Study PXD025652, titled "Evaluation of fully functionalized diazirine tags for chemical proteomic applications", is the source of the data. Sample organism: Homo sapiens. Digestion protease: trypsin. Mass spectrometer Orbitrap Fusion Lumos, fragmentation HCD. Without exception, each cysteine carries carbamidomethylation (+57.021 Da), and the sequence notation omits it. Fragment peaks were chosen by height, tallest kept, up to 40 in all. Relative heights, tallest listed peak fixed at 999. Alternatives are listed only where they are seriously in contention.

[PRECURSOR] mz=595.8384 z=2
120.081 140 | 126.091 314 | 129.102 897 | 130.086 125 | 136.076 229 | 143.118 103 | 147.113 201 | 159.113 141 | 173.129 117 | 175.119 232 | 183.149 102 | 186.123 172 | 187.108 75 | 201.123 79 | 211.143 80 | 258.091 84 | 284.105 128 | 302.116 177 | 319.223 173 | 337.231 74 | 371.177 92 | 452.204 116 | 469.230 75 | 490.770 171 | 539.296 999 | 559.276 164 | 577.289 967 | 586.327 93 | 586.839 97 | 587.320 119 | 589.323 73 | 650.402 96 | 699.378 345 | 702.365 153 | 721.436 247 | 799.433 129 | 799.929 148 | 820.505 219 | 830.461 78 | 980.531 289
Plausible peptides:
1) LPCVAAKIYR, 0.99
Mods: only the fixed ones | Matched intensity: 36%
Marked peaks:
m/z 539.296: y9(2+)
m/z 980.531: y8
m/z 721.436: y6
m/z 175.119: y1
m/z 136.076: Imm-Y
m/z 820.505: y7
m/z 490.770: y8(2+)
m/z 587.320: precursor-17(2+)
m/z 183.149: a2
m/z 586.839: precursor-18(2+)
m/z 650.402: y5
m/z 371.177: b3
m/z 211.143: b2